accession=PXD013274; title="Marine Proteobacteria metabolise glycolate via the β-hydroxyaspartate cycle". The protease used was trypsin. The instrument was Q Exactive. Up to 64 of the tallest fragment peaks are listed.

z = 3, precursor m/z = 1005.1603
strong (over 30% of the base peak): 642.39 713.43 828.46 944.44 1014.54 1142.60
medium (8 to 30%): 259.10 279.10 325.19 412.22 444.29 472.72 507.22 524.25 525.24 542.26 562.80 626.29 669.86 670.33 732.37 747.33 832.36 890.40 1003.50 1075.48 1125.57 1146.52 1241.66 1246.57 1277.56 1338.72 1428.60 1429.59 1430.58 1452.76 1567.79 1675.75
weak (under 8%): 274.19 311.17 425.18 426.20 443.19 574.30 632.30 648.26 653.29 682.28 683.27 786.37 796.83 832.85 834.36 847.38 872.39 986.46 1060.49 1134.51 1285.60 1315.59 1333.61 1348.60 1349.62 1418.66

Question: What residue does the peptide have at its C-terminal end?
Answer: It is arginine (R).

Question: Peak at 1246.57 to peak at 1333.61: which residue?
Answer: With a residue mass of 87.03, serine (S) matches the gap of 87.04.

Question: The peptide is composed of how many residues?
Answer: 29 amino acid residues.

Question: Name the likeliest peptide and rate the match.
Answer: SGNPSVQGYLGDASIDNPVQWDAPTGLVR
Assignment confidence: 99%

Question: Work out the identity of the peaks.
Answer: 1014.54 is y9; 642.39 is y6; 828.46 is y8; 713.43 is y7; 1142.60 is y10; 1338.72 is y12; 325.19 is int PVQ; 542.26 is b6; 524.25 is b6-18; 1125.57 is y10-17; 890.40 is b9; 1003.50 is b10; 1675.75 is b17; 525.24 is b6-17; 259.10 is b3; 1241.66 is y11; 562.80 is y10-18^2; 1246.57 is b13; 669.86 is y12^2; 1567.79 is y14; 1452.76 is y13; 444.29 is y4; 626.29 is int PVQWD; 412.22 is int PSVQ; 425.18 is b5-18; 274.19 is y2; 986.46 is b10-17; 653.29 is b7-17; 1315.59 is b14-18; 632.30 is int PSVQGY; 872.39 is b9-18; 1333.61 is b14; 311.17 is int NPV; 443.19 is b5; 426.20 is int DNPV
Probable co-eluting peptide: GPWC[+57.0215]FVSGTTGYDYAAMAMPDSAAEQAR, 3+, precursor 1004.10. Ions: 574.30 is y5; 648.26 is b5; 732.37 is y7; 747.33 is b6; 834.36 is b7; 944.44 is y9; 1075.48 is y10; 1146.52 is y11; 1277.56 is y12; 1348.60 is y13; 1428.60 is b13